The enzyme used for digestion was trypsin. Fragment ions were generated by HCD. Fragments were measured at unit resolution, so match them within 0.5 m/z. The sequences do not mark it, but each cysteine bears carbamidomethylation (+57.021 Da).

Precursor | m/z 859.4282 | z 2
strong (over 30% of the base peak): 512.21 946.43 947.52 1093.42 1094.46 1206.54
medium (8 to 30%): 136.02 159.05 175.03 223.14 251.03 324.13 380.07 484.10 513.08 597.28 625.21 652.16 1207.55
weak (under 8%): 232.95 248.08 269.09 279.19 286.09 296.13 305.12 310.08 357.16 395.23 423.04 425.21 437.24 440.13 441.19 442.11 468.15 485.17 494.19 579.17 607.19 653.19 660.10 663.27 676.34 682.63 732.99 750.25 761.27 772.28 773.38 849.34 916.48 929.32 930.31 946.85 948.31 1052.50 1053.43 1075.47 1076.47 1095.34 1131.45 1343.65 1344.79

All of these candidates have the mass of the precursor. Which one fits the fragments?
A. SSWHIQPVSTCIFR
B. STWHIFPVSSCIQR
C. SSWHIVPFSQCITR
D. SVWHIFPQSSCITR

STWHIFPVSSCIQR, candidate B. Matched b and y ions: 5 for A, 14 for B, 2 for C and 4 for D.

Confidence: 0.99
Fragment ions: 175.03 (y1+); 663.27 (y5+); 750.25 (y6+); 849.34 (y7+); 425.21 (y7++); 946.43 (y8+); 1093.42 (y9+); 1206.54 (y10+); 1343.65 (y11+); 512.21 (b4+); 625.21 (b5+); 772.28 (b6+); 286.09 (y2-NH3+); 929.32 (y8-NH3+); 1075.47 (y9-H2O+); 1076.47 (y9-NH3+); 357.16 (b3-H2O+); 494.19 (b4-H2O+); 607.19 (b5-H2O+); 484.10 (a4+); 597.28 (a5+); 159.05 (immonium W); 513.08 (b4+ isotope); 1094.46 (y9+ isotope); 1207.55 (y10+ isotope); 1344.79 (y11+ isotope)